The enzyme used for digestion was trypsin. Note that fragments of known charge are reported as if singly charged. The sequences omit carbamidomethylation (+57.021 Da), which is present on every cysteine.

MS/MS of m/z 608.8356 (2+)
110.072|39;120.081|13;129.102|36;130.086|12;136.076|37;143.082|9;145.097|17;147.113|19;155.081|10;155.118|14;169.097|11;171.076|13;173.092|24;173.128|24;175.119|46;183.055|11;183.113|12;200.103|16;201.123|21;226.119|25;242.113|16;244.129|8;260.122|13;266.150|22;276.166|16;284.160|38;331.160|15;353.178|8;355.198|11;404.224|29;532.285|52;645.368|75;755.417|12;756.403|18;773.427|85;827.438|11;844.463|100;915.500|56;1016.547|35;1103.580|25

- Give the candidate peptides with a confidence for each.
  LSTAAQLQQTR - 0.99

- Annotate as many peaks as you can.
  internal AA 143.082, internal TA-CO 145.097, internal TA-H2O 155.081, internal TA 173.092, a2 173.128, y1 175.119, b2-H2O 183.113, internal AQ 200.103, b2 201.123, internal TAA-H2O 226.119, internal STA-H2O 242.113, internal TAA 244.129, internal STA 260.122, y2 276.166, b3-H2O 284.160, internal STAA 331.160, b4-H2O 355.198, y3 404.224, y4 532.285, y5 645.368, y6-H2O 755.417, y6-NH3 756.403, y6 773.427, y7-NH3 827.438, y7 844.463, y8 915.500, y9 1016.547, y10 1103.580

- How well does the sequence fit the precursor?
  Computed m/z 608.8359, giving -0.4 ppm error.